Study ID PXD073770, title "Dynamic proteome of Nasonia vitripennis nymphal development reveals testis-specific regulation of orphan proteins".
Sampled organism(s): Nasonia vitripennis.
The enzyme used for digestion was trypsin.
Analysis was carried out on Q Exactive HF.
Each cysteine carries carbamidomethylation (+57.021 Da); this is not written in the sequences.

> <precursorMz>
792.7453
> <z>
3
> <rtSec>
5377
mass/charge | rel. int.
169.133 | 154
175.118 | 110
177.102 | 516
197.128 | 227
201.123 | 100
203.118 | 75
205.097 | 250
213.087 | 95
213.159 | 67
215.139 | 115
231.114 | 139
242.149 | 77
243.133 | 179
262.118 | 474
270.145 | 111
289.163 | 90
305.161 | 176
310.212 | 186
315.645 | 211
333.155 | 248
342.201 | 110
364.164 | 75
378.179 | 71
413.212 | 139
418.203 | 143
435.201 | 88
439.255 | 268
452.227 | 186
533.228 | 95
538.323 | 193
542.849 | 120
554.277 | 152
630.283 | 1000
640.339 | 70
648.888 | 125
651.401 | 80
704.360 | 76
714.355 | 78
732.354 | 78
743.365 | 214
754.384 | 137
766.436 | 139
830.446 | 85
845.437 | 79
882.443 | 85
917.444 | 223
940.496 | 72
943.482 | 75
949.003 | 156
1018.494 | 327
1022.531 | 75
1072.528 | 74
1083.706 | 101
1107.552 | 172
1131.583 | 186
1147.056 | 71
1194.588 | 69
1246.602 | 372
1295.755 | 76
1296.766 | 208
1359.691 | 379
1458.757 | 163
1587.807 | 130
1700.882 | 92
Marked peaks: 177.102: a2, 205.097: b2, 262.118: b3, 305.161: a4, 310.212: internal-PVL, 333.155: b4, 342.201: internal-VLE, 413.212: y3, 439.255: internal-PVLE, 538.323: internal-PVLEV, 640.339: y5, 651.401: internal-PVLEVL, 754.384: y6, 917.444: y7, 940.496: y16-NH3(2+), 949.003: y16(2+), 1018.494: y8, 1022.531: y17(2+), 1131.583: y9, 1246.602: y10, 1359.691: y11, 1458.757: y12, 1587.807: y13, 1700.882: y14
Peptide: GFGAFPVLEVLDLTYNNLHEK
Confidence in the match: 99%
Competing matches: none in contention
Chemical formula: C111H166N26O32 | Calculated mass: 2375.2161 Da | Share of listed intensity explained: 48% | Backbone bonds with an ion: 15 of 20 | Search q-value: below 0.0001 | Protein: Ras suppressor protein 1 (100121535, A0A7M7G6H9) | Location: 119-139